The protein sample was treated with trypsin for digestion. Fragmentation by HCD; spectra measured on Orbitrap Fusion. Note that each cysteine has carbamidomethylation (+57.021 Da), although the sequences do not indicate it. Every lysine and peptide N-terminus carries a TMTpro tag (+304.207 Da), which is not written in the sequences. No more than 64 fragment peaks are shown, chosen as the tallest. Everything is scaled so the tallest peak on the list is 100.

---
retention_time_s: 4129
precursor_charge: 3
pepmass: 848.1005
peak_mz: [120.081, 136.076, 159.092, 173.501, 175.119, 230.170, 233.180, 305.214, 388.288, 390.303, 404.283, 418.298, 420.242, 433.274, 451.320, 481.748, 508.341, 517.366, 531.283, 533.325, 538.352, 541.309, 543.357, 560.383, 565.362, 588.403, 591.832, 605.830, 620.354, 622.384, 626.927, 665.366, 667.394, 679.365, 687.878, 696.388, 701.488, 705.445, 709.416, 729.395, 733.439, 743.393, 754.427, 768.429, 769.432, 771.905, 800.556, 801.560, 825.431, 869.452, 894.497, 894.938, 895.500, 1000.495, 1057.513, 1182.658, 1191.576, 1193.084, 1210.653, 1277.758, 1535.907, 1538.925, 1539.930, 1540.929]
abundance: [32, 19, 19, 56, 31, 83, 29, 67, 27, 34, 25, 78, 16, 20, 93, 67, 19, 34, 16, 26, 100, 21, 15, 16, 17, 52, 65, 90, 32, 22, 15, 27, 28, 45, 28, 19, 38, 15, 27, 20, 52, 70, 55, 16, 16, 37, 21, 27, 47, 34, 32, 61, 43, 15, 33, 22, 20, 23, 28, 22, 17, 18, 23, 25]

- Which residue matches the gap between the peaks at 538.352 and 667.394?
  Here the gap is 129.042, a match for glutamate (E) with its residue mass of 129.043.

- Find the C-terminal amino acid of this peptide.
  Lysine (K)

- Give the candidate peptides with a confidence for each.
  VRPYFNEFQGMDSESK 0.99

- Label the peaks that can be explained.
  [(120.081, "Imm-F"), (136.076, "Imm-Y"), (305.214, "tag ion"), (404.283, "b1"), (451.320, "y1"), (538.352, "y2"), (541.309, "b6++"), (543.357, "b2-NH3"), (560.383, "b2"), (605.830, "b7++"), (667.394, "y3"), (679.365, "b8++"), (743.393, "b9++"), (754.427, "y4"), (771.905, "b10++"), (869.452, "y5"), (894.938, "b12++"), (1000.495, "y6"), (1057.513, "y7"), (1182.658, "a7"), (1210.653, "b7")]